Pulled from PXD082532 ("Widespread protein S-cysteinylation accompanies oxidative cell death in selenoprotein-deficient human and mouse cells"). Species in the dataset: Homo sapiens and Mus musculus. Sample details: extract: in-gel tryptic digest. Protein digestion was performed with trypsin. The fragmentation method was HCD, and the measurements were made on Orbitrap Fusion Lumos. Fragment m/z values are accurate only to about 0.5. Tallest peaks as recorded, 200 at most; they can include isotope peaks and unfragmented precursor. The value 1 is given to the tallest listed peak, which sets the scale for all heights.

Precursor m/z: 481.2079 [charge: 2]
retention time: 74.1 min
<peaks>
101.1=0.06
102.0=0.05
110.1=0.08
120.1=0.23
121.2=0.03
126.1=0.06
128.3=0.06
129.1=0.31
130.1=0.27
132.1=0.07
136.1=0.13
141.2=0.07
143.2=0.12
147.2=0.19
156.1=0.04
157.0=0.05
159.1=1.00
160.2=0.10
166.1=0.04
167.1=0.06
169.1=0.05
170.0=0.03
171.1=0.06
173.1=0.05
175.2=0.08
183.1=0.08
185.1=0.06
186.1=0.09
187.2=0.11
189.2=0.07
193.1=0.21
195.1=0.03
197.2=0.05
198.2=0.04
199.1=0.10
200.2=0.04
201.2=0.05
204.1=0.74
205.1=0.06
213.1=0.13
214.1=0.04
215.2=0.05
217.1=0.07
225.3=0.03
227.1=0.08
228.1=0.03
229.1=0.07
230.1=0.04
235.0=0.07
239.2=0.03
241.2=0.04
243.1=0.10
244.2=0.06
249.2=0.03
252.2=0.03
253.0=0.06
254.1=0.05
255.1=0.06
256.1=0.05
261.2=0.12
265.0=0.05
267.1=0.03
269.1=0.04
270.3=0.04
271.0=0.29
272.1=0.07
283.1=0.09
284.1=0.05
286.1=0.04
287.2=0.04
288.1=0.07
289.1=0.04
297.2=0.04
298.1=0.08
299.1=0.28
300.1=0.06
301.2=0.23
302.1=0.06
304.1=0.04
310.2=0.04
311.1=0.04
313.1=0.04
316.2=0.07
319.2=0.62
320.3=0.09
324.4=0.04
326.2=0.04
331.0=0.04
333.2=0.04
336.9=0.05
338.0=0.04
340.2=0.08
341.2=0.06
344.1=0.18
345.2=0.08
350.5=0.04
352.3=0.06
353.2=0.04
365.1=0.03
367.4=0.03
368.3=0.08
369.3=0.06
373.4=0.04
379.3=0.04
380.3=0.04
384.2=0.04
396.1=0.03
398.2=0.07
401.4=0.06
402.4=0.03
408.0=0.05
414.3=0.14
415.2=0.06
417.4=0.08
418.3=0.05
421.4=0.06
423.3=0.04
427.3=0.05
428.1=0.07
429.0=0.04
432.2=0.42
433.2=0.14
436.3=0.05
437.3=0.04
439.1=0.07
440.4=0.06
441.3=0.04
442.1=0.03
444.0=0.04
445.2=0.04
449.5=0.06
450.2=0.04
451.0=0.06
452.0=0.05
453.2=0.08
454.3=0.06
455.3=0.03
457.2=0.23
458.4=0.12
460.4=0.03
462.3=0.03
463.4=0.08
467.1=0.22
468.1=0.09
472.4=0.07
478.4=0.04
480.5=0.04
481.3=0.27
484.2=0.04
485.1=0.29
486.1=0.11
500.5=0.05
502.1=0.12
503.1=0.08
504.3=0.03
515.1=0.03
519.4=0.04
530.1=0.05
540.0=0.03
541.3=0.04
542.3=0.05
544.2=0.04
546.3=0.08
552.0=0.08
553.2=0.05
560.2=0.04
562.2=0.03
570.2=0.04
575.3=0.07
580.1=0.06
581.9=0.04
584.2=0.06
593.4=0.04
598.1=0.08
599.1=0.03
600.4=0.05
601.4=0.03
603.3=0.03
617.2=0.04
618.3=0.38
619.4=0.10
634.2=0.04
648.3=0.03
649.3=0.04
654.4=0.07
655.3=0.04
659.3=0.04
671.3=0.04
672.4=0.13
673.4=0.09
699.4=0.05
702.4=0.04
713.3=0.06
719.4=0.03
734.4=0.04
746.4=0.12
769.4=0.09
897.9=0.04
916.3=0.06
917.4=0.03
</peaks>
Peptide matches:
#1 C[+125.0477]DWLDGK	near certain
Modified residues: N-ethylmaleimide on C1
Molecular formula: C42H60N10O14S
Theoretical neutral mass: 960.4011 Da
Mass error: +0.1 ppm
Share of listed intensity explained: 27%
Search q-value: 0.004
Order not shown by the fragments: C1-D2
Identified fragments: 129.1 [y1-H2O] | 147.2 [y1] | 159.1 [immonium W] | 186.1 [y2-H2O] | 204.1 [y2] | 316.2 [a2] | 319.2 [y3] | 344.1 [b2] | 414.3 [y4-H2O] | 432.2 [y4] | 433.2 [y4+i] | 502.1 [a3] | 618.3 [y5] | 619.4 [y5+i]